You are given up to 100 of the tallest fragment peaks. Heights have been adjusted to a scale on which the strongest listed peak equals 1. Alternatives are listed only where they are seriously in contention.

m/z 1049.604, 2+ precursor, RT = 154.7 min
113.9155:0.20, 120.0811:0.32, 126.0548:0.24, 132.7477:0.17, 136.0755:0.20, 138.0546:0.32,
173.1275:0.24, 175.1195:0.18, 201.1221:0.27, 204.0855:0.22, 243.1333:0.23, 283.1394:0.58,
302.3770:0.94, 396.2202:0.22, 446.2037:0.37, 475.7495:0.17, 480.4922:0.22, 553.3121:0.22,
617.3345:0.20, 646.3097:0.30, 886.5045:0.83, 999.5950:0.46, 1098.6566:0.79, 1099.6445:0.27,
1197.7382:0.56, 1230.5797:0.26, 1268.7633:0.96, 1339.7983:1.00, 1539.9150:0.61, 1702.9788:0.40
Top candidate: LPGQYSLAAVVLGLVQSLNR, 99%
Mods: none; Matched intensity: 71%; Order not shown by the fragments: L1-Q4, G13-V15, Q16-N19
Fragment assignments: y13 (1339.7983), y12 (1268.7633), y8 (886.5045), y10 (1098.6566), y15 (1539.9150), int. PGQ (283.1394), y11 (1197.7382), y9 (999.5950), y16 (1702.9788), int. PGQY (446.2037), b6 (646.3097), y10 iso1 (1099.6445), int. SL (201.1221), int. SL-CO (173.1275), b4 (396.2202), immonium Y (136.0755), y5 (617.3345), y1 (175.1195)

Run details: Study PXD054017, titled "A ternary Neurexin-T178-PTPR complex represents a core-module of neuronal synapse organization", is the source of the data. The study covers Mus musculus and Rattus norvegicus. The sample: material: brain membrane fraction; treatment: none (input membranes); method: Q Exactive HF-X, HCD top25. Enzymatic digestion was performed using trypsin. Peptides were fragmented with HCD.